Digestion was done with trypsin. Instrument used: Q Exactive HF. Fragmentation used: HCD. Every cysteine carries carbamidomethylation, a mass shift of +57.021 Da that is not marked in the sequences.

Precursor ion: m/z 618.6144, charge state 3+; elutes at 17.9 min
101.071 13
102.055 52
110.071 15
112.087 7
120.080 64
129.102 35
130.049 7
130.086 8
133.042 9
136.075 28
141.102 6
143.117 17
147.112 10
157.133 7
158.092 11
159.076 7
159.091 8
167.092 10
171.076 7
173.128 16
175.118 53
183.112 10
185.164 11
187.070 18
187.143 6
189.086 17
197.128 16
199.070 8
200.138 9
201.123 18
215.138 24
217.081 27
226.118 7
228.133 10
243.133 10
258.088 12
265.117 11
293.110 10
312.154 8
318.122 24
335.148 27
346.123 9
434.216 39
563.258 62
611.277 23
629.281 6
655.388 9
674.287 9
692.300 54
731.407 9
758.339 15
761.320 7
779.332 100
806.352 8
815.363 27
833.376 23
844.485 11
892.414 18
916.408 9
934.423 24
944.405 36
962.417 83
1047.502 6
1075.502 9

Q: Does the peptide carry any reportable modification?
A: No.

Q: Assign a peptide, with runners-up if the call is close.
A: ELDRDFGELSEEVCR [0.99]

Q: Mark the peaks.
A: 102.055 is a1+, 112.087 is Imm-R-NH3, 120.080 is Imm-F, 133.042 is Imm-C(cam), 158.092 is y1-NH3+, 159.076 is internal GE-CO, 173.128 is internal LS-CO, 175.118 is y1+, 183.112 is internal LS-H2O, 187.070 is internal GE, 189.086 is internal SE-CO, 199.070 is internal SE-H2O, 201.123 is internal LS, 215.138 is a2+, 217.081 is internal SE, 243.133 is b2+, 318.122 is y2-NH3+, 335.148 is y2+, 346.123 is internal SEE, 434.216 is y3+, 563.258 is y4+, 611.277 is b5-H2O+, 629.281 is b5+, 674.287 is y5-H2O+, 692.300 is y5+, 758.339 is b6-H2O+, 761.320 is y6-H2O+, 779.332 is y6+, 806.352 is y13++, 815.363 is b7-H2O+, 833.376 is b7+, 892.414 is y7+, 934.423 is a8+, 944.405 is b8-H2O+, 962.417 is b8+, 1047.502 is a9+, 1075.502 is b9+

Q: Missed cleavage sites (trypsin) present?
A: The sequence shows 1: after R4.

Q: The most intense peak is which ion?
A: The annotation at m/z 779.332 is y6+, which stands for the last 6 residues (SEEVCR), charge 1+.

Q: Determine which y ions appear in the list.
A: y1, y2, y3, y4, y5, y6, y7 and y13.

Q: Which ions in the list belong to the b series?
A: b2, b5, b7, b8 and b9.